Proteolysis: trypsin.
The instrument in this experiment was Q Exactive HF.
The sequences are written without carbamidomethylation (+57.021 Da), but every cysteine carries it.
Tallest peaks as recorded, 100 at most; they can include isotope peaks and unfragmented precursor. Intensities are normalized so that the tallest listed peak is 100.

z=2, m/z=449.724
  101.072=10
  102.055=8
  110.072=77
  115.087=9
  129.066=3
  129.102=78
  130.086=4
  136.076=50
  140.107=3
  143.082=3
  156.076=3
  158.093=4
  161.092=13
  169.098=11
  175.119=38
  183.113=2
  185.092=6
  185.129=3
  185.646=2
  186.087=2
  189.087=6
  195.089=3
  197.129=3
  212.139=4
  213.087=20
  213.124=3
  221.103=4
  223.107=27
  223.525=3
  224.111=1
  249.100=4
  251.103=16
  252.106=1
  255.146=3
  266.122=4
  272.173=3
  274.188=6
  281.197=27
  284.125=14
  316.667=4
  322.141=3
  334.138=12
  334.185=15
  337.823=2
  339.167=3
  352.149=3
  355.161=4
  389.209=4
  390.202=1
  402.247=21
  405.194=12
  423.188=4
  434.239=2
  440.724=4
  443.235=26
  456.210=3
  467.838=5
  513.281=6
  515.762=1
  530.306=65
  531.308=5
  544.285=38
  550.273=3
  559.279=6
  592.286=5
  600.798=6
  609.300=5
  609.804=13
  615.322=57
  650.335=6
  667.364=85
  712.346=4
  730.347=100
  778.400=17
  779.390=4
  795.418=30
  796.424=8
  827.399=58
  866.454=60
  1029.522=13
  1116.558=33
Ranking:
- APDATGNPR | 99%
Chemical formula: C36H59N13O14
Calculated monoisotopic mass: 897.4304 Da
Share of listed intensity explained: 29%
Bonds covered: 7 of 8
Protein match: Spindle pole body component SPC42 (SPC42, P36094)
Taxon: Saccharomyces cerevisiae
Observed mass: 897.433 Da
Order not shown by the fragments: G6-N7
Fragment matches: 730.347 = y7, 827.399 = y8, 615.322 = y6, 175.119 = y1, 544.285 = y5, 443.235 = y4, 284.125 = b3, 169.098 = b2, 712.346 = y7-H2O, 355.161 = b4, 158.093 = y1-NH3, 272.173 = y2, 255.146 = y2-NH3, 456.210 = b5
Likely co-fragmented peptide: KTSYAQHQQVR (3+, m/z 449.24): 274.188 = y2, 402.247 = y3, 530.306 = y4, 667.364 = y5, 795.418 = y6, 1029.522 = y8, 1116.558 = y9